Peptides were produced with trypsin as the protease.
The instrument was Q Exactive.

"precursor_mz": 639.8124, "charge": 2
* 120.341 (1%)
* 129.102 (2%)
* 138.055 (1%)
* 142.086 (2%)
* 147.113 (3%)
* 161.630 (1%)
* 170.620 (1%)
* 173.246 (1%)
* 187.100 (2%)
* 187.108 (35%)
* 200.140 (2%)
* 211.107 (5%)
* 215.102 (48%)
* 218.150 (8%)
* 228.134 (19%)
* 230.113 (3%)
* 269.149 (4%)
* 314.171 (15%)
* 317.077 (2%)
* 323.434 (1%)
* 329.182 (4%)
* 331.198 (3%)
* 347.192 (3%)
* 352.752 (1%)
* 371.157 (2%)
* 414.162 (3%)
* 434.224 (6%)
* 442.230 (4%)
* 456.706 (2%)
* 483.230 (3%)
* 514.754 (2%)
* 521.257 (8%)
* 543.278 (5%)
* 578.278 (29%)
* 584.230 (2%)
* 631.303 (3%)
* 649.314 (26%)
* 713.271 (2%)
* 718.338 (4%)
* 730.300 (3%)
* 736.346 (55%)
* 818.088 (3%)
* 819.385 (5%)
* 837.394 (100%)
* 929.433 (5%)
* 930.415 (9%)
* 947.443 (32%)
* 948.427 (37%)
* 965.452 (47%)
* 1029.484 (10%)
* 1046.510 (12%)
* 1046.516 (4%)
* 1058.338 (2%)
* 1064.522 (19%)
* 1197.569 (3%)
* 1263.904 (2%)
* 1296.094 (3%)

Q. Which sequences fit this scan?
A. DVVQTSAGSSEAK, 0.99

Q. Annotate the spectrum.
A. 129.102 -> y1-H2O; 147.113 -> y1; 187.108 -> a2; 200.140 -> y2-H2O; 215.102 -> b2; 218.150 -> y2; 228.134 -> int VQ; 230.113 -> int QT; 314.171 -> b3; 329.182 -> y3-H2O; 347.192 -> y3; 434.224 -> y4; 442.230 -> b4; 483.230 -> y10^2; 521.257 -> y5; 543.278 -> b5; 578.278 -> y6; 631.303 -> parent-NH3^2; 649.314 -> y7; 718.338 -> y8-H2O; 736.346 -> y8; 819.385 -> y9-H2O; 837.394 -> y9; 947.443 -> y10-H2O; 948.427 -> y10-NH3; 965.452 -> y10; 1046.510 -> y11-H2O; 1064.522 -> y11